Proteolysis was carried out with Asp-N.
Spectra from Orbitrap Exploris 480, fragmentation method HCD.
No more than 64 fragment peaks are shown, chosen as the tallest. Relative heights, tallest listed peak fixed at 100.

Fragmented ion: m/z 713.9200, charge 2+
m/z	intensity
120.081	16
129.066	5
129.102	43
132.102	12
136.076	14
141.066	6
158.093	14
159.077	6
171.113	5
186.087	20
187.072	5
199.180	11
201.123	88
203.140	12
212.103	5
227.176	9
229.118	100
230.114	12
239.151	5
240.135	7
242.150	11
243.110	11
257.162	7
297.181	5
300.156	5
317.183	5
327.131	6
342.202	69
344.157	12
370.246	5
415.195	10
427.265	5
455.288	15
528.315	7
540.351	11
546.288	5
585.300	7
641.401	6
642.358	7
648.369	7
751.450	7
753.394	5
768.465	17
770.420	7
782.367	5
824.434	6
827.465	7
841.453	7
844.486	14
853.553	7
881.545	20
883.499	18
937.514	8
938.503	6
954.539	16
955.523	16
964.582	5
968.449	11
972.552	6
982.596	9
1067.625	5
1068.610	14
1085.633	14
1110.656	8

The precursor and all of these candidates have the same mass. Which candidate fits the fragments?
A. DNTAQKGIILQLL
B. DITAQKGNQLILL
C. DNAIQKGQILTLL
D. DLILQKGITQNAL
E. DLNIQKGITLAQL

D
b and y ions with a match: 2 for A, 3 for B, 2 for C, 15 for D and 3 for E.

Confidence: 99%
Matched peaks:
b_2	229.118
a_2	201.123
b_3	342.202
NA internal	186.087
b_8	881.545
b_7	768.465
y_9-H2O	954.539
y_9-NH3	955.523
b_4	455.288
y_8	844.486
y_10	1085.633
y_10-NH3	1068.610
NA-CO internal	158.093
y_2	203.140
TQN internal	344.157
TQ internal	230.114
y_1	132.102
LI-CO internal	199.180
QN internal	243.110
LQ internal	242.150
TQNA internal	415.195
LI internal	227.176
b_9	982.596
b_10	1110.656
QK internal	257.162
y_8-NH3	827.465
b_12^2	648.369
a_8	853.553
y_9	972.552
b_9-H2O	964.582
y_3	317.183
GI internal	171.113
y_3-NH3	300.156
LQK internal	370.246
y_10-H2O	1067.625
y_5	546.288
LQKG internal	427.265
TQ-H2O internal	212.103